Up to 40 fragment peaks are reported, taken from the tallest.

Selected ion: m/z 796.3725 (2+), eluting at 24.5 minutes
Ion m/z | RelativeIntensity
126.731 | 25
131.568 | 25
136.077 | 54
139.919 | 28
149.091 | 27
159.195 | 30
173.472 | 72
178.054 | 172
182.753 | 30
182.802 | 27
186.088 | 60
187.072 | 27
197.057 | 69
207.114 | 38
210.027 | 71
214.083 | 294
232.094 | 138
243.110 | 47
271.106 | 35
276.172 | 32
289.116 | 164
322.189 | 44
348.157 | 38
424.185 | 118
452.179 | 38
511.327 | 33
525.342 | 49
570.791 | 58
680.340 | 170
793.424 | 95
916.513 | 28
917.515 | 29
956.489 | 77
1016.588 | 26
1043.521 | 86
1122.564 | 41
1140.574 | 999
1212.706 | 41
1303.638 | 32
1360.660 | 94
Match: (cam)-SSGYPSYIGTAEFR
Estimated probability: 0.70
Other candidates: none of these 0.30
Measured neutral mass: 1590.730 Da
Labelled peaks: y10 1140.574, b2-H2O 214.083, y6 680.340, b3 289.116, b2 232.094, a4 424.185, y7 793.424, y12 1360.660, y9 1043.521, y8 956.489, y10^2 570.791, imm Y 136.077, y2 322.189, y10-H2O 1122.564, b4 452.179, int YPS 348.157, b3-H2O 271.106, y11 1303.638

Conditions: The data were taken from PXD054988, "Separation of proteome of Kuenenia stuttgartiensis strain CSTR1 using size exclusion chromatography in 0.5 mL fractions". The material is from Candidatus Kuenenia stuttgartensis. Sample details: run type: fraction series; strain: CSTR1; material: cell extract; extract: size exclusion fraction F17 (0.5 mL); fraction: F17. Proteins were proteolysed with trypsin. The fragmentation method was HCD, and the measurements were made on Orbitrap Fusion.